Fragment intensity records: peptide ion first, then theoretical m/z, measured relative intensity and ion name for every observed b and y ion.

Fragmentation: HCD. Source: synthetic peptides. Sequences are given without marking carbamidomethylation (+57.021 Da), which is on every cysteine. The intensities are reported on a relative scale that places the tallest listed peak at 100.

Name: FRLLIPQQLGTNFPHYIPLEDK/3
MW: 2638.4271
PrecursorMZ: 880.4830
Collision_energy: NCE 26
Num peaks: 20
147.11 18 y1
262.14 44 y2
556.29 27 y9(2+)
601.32 100 y5
643.43 72 b5
714.40 12 y6
764.94 13 b13(2+)
765.88 13 y13(2+)
877.47 12 y7
881.99 27 b15(2+)
963.52 49 b16(2+)
996.60 17 b8
999.01 37 y17(2+)
1020.06 85 b17(2+)
1109.68 10 b9
1111.58 52 y9
1189.65 32 b20(2+)
1247.17 16 b21(2+)
1528.86 29 b13
1997.01 9 y17

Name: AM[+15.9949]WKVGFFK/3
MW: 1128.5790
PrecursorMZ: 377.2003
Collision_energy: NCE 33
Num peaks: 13
147.11 71 y1
219.08 22 b2
221.13 5 y3(2+)
294.18 100 y2
363.22 7 y6(2+)
405.16 6 b3
441.25 22 y3
456.26 4 y7(2+)
498.27 90 y4
529.78 3 y8(2+)
597.34 79 y5
725.43 47 y6
911.51 4 y7

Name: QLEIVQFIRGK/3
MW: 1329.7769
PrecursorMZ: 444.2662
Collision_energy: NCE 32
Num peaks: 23
147.11 2 y1
180.62 1 y3(2+)
204.13 4 y2
237.16 3 y4(2+)
242.15 5 b2
310.70 10 y5(2+)
360.24 16 y3
371.19 9 b3
374.73 15 y6(2+)
424.26 34 y7(2+)
473.32 39 y4
480.80 12 y8(2+)
484.28 6 b4
545.32 12 y9(2+)
583.34 2 b5
592.84 3 b10(2+)
601.87 2 y10(2+)
620.39 100 y5
711.40 1 b6
748.45 61 y6
847.51 21 y7
960.60 2 y8
1089.64 1 y9

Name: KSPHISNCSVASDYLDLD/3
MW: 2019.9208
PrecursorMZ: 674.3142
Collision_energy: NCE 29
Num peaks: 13
134.04 52 y1
216.13 15 b2
247.13 53 y2
450.25 11 b4
555.77 23 b10(2+)
563.33 18 b5
591.29 34 b11(2+)
634.81 12 b12(2+)
692.32 100 b13(2+)
773.85 62 b14(2+)
830.39 23 b15(2+)
887.91 97 b16(2+)
1110.54 15 b10